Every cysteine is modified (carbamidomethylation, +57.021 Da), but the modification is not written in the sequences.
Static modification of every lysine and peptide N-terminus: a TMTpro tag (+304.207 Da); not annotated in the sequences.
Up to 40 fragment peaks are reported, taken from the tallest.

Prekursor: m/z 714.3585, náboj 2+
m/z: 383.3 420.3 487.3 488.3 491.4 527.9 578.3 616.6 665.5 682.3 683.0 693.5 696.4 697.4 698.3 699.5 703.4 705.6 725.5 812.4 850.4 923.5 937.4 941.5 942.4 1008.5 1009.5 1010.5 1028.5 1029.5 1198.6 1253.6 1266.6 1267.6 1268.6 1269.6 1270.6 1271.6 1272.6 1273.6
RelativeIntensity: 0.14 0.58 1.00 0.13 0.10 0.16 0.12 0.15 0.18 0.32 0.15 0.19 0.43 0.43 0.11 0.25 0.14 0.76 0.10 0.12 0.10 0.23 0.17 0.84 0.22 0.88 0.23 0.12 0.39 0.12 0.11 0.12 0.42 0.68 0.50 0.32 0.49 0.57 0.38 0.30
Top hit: DASFSESPQR
Confidence in the match: confident
Modifications: only the fixed ones
Molecular formula: C54[13C]7H95N15[15N]2O22
Monoisotopic mass: 1426.7013 Da
Error: +0.8 ppm
Explained intensity: 54%
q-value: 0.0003
Species: Rattus norvegicus
Residues the ladder does not order: P8-Q9
Fragment assignments: 487.3 is y4, 703.4 is y6, 850.4 is y7, 937.4 is y8, 1008.5 is y9, 420.3 is b1, 491.4 is b2, 578.3 is b3, 725.5 is b4, 812.4 is b5, 941.5 is b6, 1028.5 is b7, 1253.6 is b9, 383.3 is y3-NH3, 923.5 is b6-H2O, 697.4 is a4, 705.6 is p-H2O++, 488.3 is y4 M+1, 942.4 is b6 M+1, 1009.5 is y9 M+1, 1029.5 is b7 M+1

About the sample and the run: The sample was prepared from Rattus norvegicus. The sample: material: neurointermediate lobe of pituitary; strain: Sprague Dawley; fraction: 12. The protein sample was treated with trypsin for digestion. Instrument used: Orbitrap Fusion Lumos. Fragmentation used: CID. Fragment tolerance: 0.5 m/z.